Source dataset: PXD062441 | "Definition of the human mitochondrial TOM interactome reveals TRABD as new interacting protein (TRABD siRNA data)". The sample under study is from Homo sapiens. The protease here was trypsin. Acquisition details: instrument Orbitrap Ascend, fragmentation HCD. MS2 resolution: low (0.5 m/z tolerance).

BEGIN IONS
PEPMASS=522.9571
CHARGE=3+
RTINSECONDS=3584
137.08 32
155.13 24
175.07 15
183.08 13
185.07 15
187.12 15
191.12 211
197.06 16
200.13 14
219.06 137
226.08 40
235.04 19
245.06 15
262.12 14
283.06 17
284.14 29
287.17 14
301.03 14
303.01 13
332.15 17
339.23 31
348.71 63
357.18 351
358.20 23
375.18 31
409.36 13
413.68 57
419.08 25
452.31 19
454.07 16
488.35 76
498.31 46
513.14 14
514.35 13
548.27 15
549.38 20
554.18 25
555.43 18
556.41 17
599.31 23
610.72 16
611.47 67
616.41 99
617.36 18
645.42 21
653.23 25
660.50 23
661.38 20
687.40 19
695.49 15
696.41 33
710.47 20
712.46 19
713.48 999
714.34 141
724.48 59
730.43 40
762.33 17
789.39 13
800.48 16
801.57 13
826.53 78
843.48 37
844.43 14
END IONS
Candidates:
1. FDSK[Label:13C(6)15N(2)]DEILLTLEK[Label:13C(6)15N(2)] - 0.99
Modifications: a heavy SILAC label on K4 and a heavy SILAC label on K13
Formula: C58[13C]12H115N11[15N]4O24
Calculated monoisotopic mass: 1565.8523 Da
Organism: Homo sapiens
Measured neutral mass: 1565.849 Da
Annotation: 611.47 = y5; 724.48 = y6; 498.31 = y4; 730.43 = b6; 843.48 = b7; 284.14 = y2; 155.13 = y1; 710.47 = y12 2+; 844.43 = b7 M+1